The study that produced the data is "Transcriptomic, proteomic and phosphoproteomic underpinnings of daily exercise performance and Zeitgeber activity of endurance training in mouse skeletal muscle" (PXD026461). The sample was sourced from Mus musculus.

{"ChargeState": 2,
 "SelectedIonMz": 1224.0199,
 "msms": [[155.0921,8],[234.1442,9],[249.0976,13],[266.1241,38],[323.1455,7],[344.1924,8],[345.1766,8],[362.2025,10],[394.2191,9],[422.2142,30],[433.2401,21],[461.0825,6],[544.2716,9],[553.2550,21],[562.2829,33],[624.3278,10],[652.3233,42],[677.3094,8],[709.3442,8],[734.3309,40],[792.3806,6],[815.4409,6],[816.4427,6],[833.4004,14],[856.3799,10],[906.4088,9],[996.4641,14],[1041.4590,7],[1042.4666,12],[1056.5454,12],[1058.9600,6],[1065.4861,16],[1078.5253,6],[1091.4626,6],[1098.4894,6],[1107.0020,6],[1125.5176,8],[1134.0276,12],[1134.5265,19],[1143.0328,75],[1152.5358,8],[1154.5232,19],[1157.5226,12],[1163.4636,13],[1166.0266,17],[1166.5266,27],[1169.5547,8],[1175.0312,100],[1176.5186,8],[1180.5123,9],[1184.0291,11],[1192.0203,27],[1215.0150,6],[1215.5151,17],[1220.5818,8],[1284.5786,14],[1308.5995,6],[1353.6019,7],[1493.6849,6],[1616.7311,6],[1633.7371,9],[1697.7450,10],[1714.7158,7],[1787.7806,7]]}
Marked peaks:
234.1442: y_2
362.2025: y_3
433.2401: y_4
562.2829: y_5
677.3094: y_6
734.3309: y_7
833.4004: y_8
996.4641: y_9
1163.4636: y_10
1091.4626: y_20^2+
266.1241: b_2
323.1455: b_3
422.2142: b_4
553.2550: b_5
652.3233: b_6
709.3442: b_7
856.3799: b_8
1041.4590: b_10
1169.5547: b_11
1284.5786: b_12
344.1924: y_3-H2O
345.1766: y_3-NH3
544.2716: y_5-H2O
1065.4861: y_10-H3PO4
1180.5123: y_11-H3PO4
1308.5995: y_12-H3PO4
1493.6849: y_14-H3PO4
1697.7450: y_16-H3PO4
1042.4666: y_20-H3PO4^2+
249.0976: b_2-NH3
792.3806: b_8-CH4SO
1152.5358: b_11-NH3
1220.5818: b_12-CH4SO
1353.6019: b_13-H3PO4
1787.7806: b_17-H3PO4
394.2191: a_4
624.3278: a_6
1175.0312: p-H3PO4^2+
1192.0203: p-CH4SO^2+
1215.0150: p-H2O^2+
1215.5151: p-NH3^2+
Putative IDs:
* HQGVMVGM[+15.9949]GQKDS[+79.9663]YVGDEAQSK - very high
Chemical formula: C97H156N29O39PS2; Mass error: -1.7 ppm; Matched intensity: 69%; Backbone bonds with an ion: 18 of 21; Neutral mass: 2446.025 Da